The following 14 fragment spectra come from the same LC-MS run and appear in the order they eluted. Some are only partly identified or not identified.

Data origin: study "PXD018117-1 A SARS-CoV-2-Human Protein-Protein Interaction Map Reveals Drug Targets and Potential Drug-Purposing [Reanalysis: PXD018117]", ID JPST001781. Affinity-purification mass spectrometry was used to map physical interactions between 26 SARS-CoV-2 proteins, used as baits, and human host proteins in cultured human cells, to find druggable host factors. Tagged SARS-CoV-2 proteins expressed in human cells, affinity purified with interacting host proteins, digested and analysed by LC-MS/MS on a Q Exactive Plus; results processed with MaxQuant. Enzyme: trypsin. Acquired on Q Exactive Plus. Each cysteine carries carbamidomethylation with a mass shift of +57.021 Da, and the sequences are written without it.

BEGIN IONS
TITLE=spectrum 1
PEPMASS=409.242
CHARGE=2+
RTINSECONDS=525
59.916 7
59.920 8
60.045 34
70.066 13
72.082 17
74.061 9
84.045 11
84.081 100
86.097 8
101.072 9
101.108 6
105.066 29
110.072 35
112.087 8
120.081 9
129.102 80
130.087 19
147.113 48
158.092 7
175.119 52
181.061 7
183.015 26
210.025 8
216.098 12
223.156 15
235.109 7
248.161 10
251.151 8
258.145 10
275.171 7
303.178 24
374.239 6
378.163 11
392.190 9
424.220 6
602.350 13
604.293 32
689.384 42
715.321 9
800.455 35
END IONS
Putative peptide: KSGPTVTK
Match confidence: 99%
Mods: none
Theoretical neutral mass: 816.4705 Da
Measured neutral mass: 816.469 Da
Interpreted peaks:
m/z 147.113: y1
m/z 248.161: y2
m/z 602.350: y6
m/z 689.384: y7
m/z 129.102: y1-H2O
m/z 130.087: y1-NH3
m/z 101.108: a1
m/z 60.045: immonium S
m/z 70.066: immonium P
m/z 72.082: immonium V
m/z 74.061: immonium T
m/z 84.081: immonium K-NH3

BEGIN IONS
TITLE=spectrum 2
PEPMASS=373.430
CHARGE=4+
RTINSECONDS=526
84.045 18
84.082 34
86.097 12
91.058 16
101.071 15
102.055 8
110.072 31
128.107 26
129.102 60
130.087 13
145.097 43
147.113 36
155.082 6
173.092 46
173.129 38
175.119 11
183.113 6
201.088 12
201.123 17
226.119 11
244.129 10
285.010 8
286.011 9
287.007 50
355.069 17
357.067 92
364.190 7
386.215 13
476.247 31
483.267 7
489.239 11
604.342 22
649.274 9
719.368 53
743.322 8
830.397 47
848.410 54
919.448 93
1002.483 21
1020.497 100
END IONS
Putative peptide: HQDQPHHQPPNR
Match confidence: 90%
Mods: none
Theoretical neutral mass: 1489.6923 Da
Measured neutral mass: 1489.691 Da
Interpreted peaks:
m/z 175.119: y1
m/z 386.215: y3
m/z 483.267: y4
m/z 743.322: b6
m/z 84.045: immonium Q-NH3
m/z 101.071: immonium Q
m/z 110.072: immonium H
Another precursor seems to contribute: VTAEDKGTGNK, charge 3, m/z 373.86; its peaks: y1 147.113, b2 201.123, y5 476.247, y6 604.342, y7 719.368, y8 848.410, y9 919.448, y10 1020.497

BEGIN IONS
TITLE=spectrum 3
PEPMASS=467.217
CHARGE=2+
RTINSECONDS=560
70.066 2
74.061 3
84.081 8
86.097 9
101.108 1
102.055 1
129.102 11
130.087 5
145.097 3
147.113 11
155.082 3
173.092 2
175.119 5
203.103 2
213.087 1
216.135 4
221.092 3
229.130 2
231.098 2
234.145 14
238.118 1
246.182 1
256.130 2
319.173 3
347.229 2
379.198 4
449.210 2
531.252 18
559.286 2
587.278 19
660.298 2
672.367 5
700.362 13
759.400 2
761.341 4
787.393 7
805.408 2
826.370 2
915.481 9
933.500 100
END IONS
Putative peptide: ATTEPDGSR
Match confidence: 90%
Mods: none
Theoretical neutral mass: 932.4199 Da
Measured neutral mass: 932.419 Da
Interpreted peaks:
m/z 175.119: y1
m/z 319.173: y3
m/z 531.252: y5
m/z 660.298: y6
m/z 761.341: y7
m/z 173.092: b2
m/z 155.082: b2-H2O
m/z 256.130: b3-H2O
m/z 145.097: a2
m/z 70.066: immonium P
m/z 74.061: immonium T
m/z 102.055: immonium E

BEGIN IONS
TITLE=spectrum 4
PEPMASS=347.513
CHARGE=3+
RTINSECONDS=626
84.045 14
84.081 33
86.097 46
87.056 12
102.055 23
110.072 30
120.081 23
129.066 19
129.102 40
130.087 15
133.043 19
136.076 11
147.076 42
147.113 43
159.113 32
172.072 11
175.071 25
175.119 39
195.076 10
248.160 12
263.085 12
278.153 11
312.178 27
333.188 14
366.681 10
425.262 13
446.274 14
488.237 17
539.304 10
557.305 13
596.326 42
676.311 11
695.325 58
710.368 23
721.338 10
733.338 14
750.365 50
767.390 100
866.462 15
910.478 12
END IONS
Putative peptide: SSVGNGNLHR
Match confidence: 99%
Mods: none
Theoretical neutral mass: 1039.5159 Da
Measured neutral mass: 1039.517 Da
Interpreted peaks:
m/z 175.119: y1
m/z 312.178: y2
m/z 425.262: y3
m/z 539.304: y4
m/z 596.326: y5
m/z 710.368: y6
m/z 767.390: y7
m/z 866.462: y8
m/z 175.071: b2
m/z 750.365: y7-NH3
m/z 147.076: a2
m/z 172.072: int. GN
m/z 86.097: immonium L/I
m/z 87.056: immonium N
m/z 110.072: immonium H

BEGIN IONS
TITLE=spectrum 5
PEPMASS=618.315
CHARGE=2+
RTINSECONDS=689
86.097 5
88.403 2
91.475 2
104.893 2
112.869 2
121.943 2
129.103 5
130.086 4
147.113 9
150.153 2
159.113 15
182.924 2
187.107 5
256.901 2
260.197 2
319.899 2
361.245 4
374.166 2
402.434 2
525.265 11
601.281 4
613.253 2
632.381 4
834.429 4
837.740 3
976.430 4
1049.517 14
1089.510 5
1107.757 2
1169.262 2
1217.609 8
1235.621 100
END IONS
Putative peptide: SVSQSDRDTLK
Match confidence: 99%
Mods: none
Theoretical neutral mass: 1234.6153 Da
Measured neutral mass: 1234.615 Da
Interpreted peaks:
m/z 147.113: y1
m/z 260.197: y2
m/z 361.245: y3
m/z 632.381: y5
m/z 834.429: y7
m/z 1049.517: y9
m/z 525.265: y9 2+
m/z 187.107: b2
m/z 976.430: b9
m/z 1089.510: b10
m/z 129.103: y1-H2O
m/z 130.086: y1-NH3
m/z 159.113: a2
m/z 1235.621: precursor
m/z 86.097: immonium L/I

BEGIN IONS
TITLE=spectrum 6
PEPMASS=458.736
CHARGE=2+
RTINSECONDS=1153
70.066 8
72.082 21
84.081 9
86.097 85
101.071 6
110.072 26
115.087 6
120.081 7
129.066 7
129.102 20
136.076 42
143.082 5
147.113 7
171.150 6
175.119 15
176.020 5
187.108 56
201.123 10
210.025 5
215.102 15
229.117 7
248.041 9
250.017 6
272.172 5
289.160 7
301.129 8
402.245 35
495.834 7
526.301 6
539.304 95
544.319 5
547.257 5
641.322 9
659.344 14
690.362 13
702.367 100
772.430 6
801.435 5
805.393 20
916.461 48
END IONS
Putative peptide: DVYHLNR
Match confidence: 99%
Mods: none
Theoretical neutral mass: 915.4563 Da
Measured neutral mass: 915.457 Da
Interpreted peaks:
m/z 175.119: y1
m/z 289.160: y2
m/z 402.245: y3
m/z 539.304: y4
m/z 702.367: y5
m/z 801.435: y6
m/z 215.102: b2
m/z 187.108: a2
m/z 916.461: precursor
m/z 301.129: int. YH
m/z 72.082: immonium V
m/z 86.097: immonium L/I
m/z 110.072: immonium H
m/z 136.076: immonium Y

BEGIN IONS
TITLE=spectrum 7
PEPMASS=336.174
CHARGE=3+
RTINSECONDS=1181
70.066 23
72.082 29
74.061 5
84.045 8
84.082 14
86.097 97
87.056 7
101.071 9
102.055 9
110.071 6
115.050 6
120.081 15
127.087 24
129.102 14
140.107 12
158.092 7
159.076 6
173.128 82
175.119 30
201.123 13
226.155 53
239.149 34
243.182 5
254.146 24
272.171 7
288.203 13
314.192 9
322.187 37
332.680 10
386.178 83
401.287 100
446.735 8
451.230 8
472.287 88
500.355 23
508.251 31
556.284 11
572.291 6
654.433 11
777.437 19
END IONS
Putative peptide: RGGDLGEFR
Match confidence: 99%
Mods: none
Theoretical neutral mass: 1005.4992 Da
Measured neutral mass: 1005.500 Da
Interpreted peaks:
m/z 175.119: y1
m/z 322.187: y2
m/z 451.230: y3
m/z 508.251: y4
m/z 386.178: b4
m/z 556.284: b6
m/z 158.092: y1-NH3
m/z 84.045: immonium E-H2O
m/z 86.097: immonium L/I
m/z 102.055: immonium E
m/z 120.081: immonium F

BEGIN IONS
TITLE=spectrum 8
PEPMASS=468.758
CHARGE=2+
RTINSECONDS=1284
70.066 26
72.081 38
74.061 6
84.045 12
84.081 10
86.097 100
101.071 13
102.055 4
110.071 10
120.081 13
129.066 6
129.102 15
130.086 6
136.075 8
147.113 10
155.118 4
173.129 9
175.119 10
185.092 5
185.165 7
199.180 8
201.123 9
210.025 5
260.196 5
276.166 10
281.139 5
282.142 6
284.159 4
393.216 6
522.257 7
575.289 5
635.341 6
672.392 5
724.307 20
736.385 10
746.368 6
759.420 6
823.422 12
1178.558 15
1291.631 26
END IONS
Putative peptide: LSTLEVM[+15.9949]K
Match confidence: 99%
Mods: oxidation on M7
Theoretical neutral mass: 935.4998 Da
Measured neutral mass: 935.501 Da
Interpreted peaks:
m/z 147.113: y1
m/z 393.216: y3
m/z 522.257: y4
m/z 635.341: y5
m/z 736.385: y6
m/z 823.422: y7
m/z 201.123: b2
m/z 129.102: y1-H2O
m/z 130.086: y1-NH3
m/z 672.392: y6-CH4SO
m/z 759.420: y7-CH4SO
m/z 284.159: b3-H2O
m/z 173.129: a2
m/z 72.081: immonium V
m/z 74.061: immonium T
m/z 84.045: immonium E-H2O
m/z 84.081: immonium K-NH3
m/z 86.097: immonium L/I
m/z 102.055: immonium E

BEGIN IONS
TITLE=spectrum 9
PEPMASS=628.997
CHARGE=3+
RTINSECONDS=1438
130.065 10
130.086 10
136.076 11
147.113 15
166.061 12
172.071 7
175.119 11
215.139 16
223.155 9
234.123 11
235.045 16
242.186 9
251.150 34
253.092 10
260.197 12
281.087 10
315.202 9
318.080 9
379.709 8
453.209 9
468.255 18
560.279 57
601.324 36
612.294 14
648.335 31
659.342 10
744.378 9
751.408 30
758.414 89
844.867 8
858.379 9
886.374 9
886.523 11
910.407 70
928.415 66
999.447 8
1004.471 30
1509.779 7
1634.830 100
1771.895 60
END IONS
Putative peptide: LHFDNCVLKPATEGKR
Match confidence: 99%
Mods: only the fixed ones
Theoretical neutral mass: 1883.9676 Da
Measured neutral mass: 1883.969 Da
Interpreted peaks:
m/z 175.119: y1
m/z 758.414: y7
m/z 379.709: y7 2+
m/z 886.523: y8
m/z 744.378: y13 2+
m/z 1634.830: y14
m/z 1771.895: y15
m/z 251.150: b2
m/z 886.374: b7
m/z 648.335: b11 2+
m/z 223.155: a2
m/z 242.186: int. LK

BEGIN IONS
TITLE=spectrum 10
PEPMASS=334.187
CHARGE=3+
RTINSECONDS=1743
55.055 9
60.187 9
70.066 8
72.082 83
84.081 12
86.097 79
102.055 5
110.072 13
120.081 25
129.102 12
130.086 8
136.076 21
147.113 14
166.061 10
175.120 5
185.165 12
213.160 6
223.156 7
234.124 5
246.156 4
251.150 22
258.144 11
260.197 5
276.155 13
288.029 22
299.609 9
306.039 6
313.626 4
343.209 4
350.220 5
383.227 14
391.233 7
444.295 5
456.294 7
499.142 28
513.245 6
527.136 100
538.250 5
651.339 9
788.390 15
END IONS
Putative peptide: VIHLFDEK
Match confidence: 99%
Mods: none
Theoretical neutral mass: 999.5389 Da
Measured neutral mass: 999.539 Da
Interpreted peaks:
m/z 147.113: y1
m/z 276.155: y2
m/z 538.250: y4
m/z 651.339: y5
m/z 788.390: y6
m/z 213.160: b2
m/z 350.220: b3
m/z 129.102: y1-H2O
m/z 130.086: y1-NH3
m/z 258.144: y2-H2O
m/z 185.165: a2
m/z 223.156: int. IH-CO
m/z 251.150: int. IH
m/z 513.245: int. HLFD
m/z 72.082: immonium V
m/z 84.081: immonium K-NH3
m/z 86.097: immonium L/I
m/z 102.055: immonium E
m/z 110.072: immonium H
m/z 120.081: immonium F

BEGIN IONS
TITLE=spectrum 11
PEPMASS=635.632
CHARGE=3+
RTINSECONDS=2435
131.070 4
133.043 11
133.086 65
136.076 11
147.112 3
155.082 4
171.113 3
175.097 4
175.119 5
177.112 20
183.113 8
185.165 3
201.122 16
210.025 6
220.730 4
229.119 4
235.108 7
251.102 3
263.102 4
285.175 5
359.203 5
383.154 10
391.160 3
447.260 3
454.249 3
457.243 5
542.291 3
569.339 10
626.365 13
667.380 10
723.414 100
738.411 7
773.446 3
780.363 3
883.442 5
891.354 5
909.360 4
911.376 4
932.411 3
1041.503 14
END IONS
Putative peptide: ICSWM[+15.9949]GTGLCPGPLSPR
Match confidence: 85%
Mods: oxidation on M5
Theoretical neutral mass: 1903.8743 Da
Measured neutral mass: 1903.874 Da
Interpreted peaks:
m/z 175.119: y1
m/z 359.203: y3
m/z 569.339: y5
m/z 285.175: y5 2+
m/z 626.365: y6
m/z 723.414: y7
m/z 883.442: y8
m/z 909.360: b8
m/z 891.354: b8-H2O
m/z 133.043: immonium C(cam)

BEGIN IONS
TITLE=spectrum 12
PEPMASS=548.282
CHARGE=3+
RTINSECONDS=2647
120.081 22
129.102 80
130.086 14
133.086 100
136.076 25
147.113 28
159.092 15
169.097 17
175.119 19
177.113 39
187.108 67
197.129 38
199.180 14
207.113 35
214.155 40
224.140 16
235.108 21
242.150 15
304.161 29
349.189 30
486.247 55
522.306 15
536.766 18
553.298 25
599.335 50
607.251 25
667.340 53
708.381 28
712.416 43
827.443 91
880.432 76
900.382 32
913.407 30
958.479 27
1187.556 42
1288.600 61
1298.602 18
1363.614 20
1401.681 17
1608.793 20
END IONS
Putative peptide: QLLTDNMDILHAMK
Match confidence: 99%
Mods: none
Theoretical neutral mass: 1641.8218 Da
Measured neutral mass: 1641.824 Da
Interpreted peaks:
m/z 147.113: y1
m/z 349.189: y3
m/z 486.247: y4
m/z 599.335: y5
m/z 712.416: y6
m/z 827.443: y7
m/z 958.479: y8
m/z 536.766: y9 2+
m/z 1187.556: y10
m/z 1288.600: y11
m/z 1401.681: y12
m/z 242.150: b2
m/z 129.102: y1-H2O
m/z 130.086: y1-NH3
m/z 224.140: b2-H2O
m/z 553.298: b5-H2O
m/z 667.340: b6-H2O
m/z 913.407: b8-H2O
m/z 214.155: a2

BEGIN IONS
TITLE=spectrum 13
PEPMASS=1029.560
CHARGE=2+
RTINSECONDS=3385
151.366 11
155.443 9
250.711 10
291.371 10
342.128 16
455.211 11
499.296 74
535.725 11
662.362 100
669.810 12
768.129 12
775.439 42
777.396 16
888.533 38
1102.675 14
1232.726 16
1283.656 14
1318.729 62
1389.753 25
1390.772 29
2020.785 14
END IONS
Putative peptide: ITPEDLASETLLIYPVQR
Match confidence: 90%
Mods: none
Theoretical neutral mass: 2057.1045 Da
Measured neutral mass: 2057.105 Da
Interpreted peaks:
m/z 499.296: y4
m/z 662.362: y5
m/z 775.439: y6
m/z 888.533: y7
m/z 1102.675: y9
m/z 1318.729: y11
m/z 1389.753: y12
m/z 1283.656: b12
m/z 342.128: int. PED
m/z 455.211: int. PEDL

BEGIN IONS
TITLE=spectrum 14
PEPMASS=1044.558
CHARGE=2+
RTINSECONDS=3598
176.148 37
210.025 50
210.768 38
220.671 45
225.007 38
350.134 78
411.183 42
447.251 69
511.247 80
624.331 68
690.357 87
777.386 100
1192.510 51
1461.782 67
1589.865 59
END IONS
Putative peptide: QGELAQANNALQLLLGSYGK
Match confidence: 60%
Measured neutral mass: 2087.101 Da
Interpreted peaks:
m/z 511.247: y5
m/z 624.331: y6
m/z 1461.782: y14
m/z 1589.865: y15
m/z 411.183: b4-NH3